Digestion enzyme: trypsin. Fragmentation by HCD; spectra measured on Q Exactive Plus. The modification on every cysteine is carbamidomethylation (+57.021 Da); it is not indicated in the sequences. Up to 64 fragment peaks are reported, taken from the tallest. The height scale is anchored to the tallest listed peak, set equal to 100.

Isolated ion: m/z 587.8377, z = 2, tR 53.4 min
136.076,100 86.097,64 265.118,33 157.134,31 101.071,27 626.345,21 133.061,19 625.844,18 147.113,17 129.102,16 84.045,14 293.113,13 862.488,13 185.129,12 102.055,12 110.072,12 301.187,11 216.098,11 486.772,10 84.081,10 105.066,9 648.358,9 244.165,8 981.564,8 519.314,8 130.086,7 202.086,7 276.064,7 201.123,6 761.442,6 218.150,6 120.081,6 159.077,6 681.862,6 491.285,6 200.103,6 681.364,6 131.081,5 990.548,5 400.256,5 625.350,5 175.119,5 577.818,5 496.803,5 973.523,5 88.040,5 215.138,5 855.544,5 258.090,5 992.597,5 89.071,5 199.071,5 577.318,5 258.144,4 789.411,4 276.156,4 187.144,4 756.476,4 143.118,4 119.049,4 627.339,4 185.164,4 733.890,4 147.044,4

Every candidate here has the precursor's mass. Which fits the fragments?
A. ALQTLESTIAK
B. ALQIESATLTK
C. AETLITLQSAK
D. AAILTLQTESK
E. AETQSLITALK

ALQTLESTIAK (A). How many b and y ions does each candidate match? 8 for A, 4 for B, 2 for C, 1 for D and 1 for E.

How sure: 99%
Marked peaks: 86.10 -> immonium L/I, 157.13 -> a2, 101.07 -> immonium Q, 147.11 -> y1, 129.10 -> y1-H2O, 84.05 -> immonium E-H2O, 862.49 -> y8, 185.13 -> b2, 102.06 -> immonium E, 486.77 -> y9-H2O 2+, 84.08 -> immonium K-NH3, 648.36 -> y6, 519.31 -> y5, 130.09 -> y1-NH3, 201.12 -> y2-NH3, 761.44 -> y7, 218.15 -> y2, 990.55 -> y9, 973.52 -> y9-NH3